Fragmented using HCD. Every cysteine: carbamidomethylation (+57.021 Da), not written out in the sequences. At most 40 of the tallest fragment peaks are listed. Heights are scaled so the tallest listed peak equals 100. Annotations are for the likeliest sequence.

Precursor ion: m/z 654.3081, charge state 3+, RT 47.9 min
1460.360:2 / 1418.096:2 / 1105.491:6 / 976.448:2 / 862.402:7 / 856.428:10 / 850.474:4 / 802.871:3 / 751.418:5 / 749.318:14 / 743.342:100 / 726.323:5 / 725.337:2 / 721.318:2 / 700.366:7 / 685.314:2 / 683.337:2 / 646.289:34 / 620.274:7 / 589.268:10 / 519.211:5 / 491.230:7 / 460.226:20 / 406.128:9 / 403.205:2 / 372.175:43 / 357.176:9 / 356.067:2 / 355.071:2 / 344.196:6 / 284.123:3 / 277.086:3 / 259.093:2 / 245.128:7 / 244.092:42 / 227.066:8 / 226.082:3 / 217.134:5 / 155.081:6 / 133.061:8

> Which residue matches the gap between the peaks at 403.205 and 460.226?
The match is glycine (G): gap 57.021, residue mass 57.021.

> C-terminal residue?
R = arginine.

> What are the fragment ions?
155.081 = PG internal; 217.134 = PF-CO internal; 226.082 = b2-H2O; 227.066 = b2-NH3; 244.092 = b2; 245.128 = PF internal; 259.093 = EE internal; 277.086 = M(ox)E internal; 284.123 = PGE internal; 344.196 = PFV internal; 357.176 = b3; 372.175 = y8++; 403.205 = y4; 406.128 = M(ox)EE internal; 460.226 = y5; 491.230 = PFVM(ox) internal; 519.211 = M(ox)EEL internal; 589.268 = y6; 620.274 = PFVM(ox)E internal; 646.289 = y7; 683.337 = b6-NH3; 700.366 = b6; 725.337 = y8-H2O; 743.342 = y8; 749.318 = PFVM(ox)EE internal; 802.871 = y15++; 856.428 = y9; 976.448 = b8; 1105.491 = b9

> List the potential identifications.
1) DQLPFVM(ox)EELPGEGGNGR: 0.99

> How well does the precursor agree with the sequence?
The expected m/z is 654.3072, making the error +1.4 ppm.

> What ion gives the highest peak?
It is y8 at m/z 743.342: the last 8 residues (PGEGGNGR), charge 1+.

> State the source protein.
Solute carrier family 35 member D3 (SLC35D3, Q5M8T2), residues 328 to 345.